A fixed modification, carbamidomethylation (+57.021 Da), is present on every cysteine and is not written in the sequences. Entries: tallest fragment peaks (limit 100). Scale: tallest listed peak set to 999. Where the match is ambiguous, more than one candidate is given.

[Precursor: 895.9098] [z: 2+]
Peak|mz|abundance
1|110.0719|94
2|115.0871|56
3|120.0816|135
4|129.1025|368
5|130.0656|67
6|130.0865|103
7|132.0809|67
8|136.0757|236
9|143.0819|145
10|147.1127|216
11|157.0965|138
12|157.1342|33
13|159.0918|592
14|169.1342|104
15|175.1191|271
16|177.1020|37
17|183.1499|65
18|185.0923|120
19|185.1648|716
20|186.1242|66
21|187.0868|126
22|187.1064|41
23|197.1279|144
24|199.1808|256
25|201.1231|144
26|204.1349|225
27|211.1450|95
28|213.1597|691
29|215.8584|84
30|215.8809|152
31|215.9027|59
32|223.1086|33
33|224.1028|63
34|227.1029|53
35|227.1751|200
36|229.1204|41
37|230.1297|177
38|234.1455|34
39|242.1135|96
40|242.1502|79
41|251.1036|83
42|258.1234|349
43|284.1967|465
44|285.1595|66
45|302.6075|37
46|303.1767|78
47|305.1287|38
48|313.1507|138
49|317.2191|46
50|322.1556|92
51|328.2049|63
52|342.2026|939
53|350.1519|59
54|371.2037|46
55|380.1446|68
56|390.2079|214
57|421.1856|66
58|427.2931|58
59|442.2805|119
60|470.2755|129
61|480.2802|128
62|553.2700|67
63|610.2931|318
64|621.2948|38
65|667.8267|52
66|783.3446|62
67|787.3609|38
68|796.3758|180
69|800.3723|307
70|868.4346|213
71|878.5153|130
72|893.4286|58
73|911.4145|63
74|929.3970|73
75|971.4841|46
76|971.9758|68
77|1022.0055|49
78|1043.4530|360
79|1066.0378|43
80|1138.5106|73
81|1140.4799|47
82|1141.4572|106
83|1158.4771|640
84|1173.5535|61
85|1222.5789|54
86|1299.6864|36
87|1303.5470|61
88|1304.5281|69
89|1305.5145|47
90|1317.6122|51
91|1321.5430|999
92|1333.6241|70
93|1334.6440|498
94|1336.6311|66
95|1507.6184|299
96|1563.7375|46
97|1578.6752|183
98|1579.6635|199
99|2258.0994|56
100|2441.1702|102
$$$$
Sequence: VIAWYDNEW(kyn)GYSQR [90%]
Molecular formula: C82H111N21O25
Precursor mass error: -0.5 ppm
Matched intensity: 50%
Cleavages seen: 11 of 13
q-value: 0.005
Residues the ladder does not order: V1-I2, N7-E8
Fragment annotation: 175.1191: y1, 303.1767: y2, 390.2079: y3, 553.2700: y4, 610.2931: y5, 800.3723: y6, 1043.4530: y8, 1158.4771: y9, 1321.5430: y10, 1507.6184: y11, 1578.6752: y12, 213.1597: b2, 284.1967: b3, 470.2755: b4, 783.3446: y6-NH3, 1140.4799: y9-H2O, 1141.4572: y9-NH3, 1303.5470: y10-H2O, 1304.5281: y10-NH3, 185.1648: a2, 442.2805: a4, 223.1086: int. YS-CO, 230.1297: int. AW-CO, 251.1036: int. YS, 258.1234: int. AW, 322.1556: int. WY-CO, 350.1519: int. WY, 421.1856: int. AWY, 136.0757: imm Y, 159.0918: imm W

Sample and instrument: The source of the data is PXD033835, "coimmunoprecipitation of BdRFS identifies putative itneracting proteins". Organism(s): Brachypodium distachyon. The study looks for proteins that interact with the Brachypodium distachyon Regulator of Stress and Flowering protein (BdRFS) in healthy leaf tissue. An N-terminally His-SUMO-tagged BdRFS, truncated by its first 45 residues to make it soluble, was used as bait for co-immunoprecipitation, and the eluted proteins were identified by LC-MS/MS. Proteins were proteolysed with trypsin. The peptides were measured on Q Exactive HF. Charge deconvolution was applied to those fragments whose charge was readable.